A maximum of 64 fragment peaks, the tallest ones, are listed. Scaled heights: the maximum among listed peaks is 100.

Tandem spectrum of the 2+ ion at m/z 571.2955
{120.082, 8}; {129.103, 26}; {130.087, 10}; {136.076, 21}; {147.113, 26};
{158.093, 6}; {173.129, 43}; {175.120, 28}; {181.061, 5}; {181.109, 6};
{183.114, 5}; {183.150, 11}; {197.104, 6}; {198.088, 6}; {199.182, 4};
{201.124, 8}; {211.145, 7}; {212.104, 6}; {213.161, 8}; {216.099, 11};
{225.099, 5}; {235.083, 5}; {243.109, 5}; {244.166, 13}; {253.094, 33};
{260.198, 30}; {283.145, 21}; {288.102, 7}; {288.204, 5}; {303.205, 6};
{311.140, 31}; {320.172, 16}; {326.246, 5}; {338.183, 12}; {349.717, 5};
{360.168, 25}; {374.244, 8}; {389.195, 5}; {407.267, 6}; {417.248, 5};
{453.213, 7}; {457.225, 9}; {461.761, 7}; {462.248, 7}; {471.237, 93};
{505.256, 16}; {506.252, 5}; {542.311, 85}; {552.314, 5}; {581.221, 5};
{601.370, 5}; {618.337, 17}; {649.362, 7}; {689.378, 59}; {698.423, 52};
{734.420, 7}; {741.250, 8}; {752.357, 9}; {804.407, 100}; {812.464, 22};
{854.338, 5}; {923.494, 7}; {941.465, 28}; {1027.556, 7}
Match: SIHDALC[Carbamidomethyl]VAR
Confidence in the match: near certain, 99%
PTMs: carbamidomethylation on C7
Calculated monoisotopic mass: 1140.5710 Da
Explained intensity: 45%
Precursor neutral mass: 1140.576 Da
Peak identities:
- y1-NH3, 158.093
- a2, 173.129
- y1, 175.120
- b2-H2O, 183.114
- b2, 201.124
- int. HD-CO, 225.099
- int. HD, 253.094
- b3-H2O, 320.172
- b3, 338.183
- b4, 453.213
- y8²⁺, 471.237
- y4, 505.256
- y5, 618.337
- y6, 689.378
- y7, 804.407
- y8, 941.465

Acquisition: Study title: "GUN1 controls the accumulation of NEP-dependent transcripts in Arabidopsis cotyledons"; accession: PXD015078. Origin (species): Arabidopsis thaliana. Recorded for this sample: strain: Col-0; genotype: wild type; material: seedlings (cotyledons); treatment: none (no lincomycin); time: 6 days after sowing; extract: soluble protein fraction. The protease used was trypsin. Acquisition was done on Q Exactive.